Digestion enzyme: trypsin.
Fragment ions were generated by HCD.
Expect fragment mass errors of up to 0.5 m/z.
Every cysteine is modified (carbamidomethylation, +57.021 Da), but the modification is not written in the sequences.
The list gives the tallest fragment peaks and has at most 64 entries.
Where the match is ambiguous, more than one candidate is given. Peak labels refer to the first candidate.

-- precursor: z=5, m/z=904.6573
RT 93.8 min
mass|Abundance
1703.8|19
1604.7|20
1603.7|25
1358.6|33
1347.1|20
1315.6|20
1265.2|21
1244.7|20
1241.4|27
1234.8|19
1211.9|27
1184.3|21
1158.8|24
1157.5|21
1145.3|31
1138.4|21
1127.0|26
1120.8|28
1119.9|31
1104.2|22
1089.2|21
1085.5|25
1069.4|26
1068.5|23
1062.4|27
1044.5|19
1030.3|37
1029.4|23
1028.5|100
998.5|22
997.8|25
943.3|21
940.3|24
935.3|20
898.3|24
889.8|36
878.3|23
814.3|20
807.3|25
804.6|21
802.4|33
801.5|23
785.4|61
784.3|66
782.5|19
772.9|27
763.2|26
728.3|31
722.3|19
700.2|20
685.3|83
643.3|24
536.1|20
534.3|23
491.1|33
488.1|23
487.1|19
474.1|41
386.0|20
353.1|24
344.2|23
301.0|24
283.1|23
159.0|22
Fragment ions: 685.3 = b6, 784.3 = b7, 898.3 = y22+++, 1119.9 = y27+++ or y18++, 1157.5 = y9, 1184.3 = y19++, 1244.7 = y10, 1347.1 = y22++, 1358.6 = y11, 1703.8 = y14
Peptide call: LHTDAFVPGQPFELQFLVLENEYQVFVNSKPICQ[Deamidated]FAHR [30%] or LHTDAFVPGQPFELQFLVLENEYQVFVN[Deamidated]SKPICQFAHR [25%] or LHTDAFVPGQPFELQFLVLEN[Deamidated]EYQVFVNSKPICQFAHR [10%] or LHTDAFVPGQPFELQFLVLENEYQ[Deamidated]VFVNSKPICQFAHR [10%]
The site of the modification is ambiguous.
Precursor neutral mass: 4518.250 Da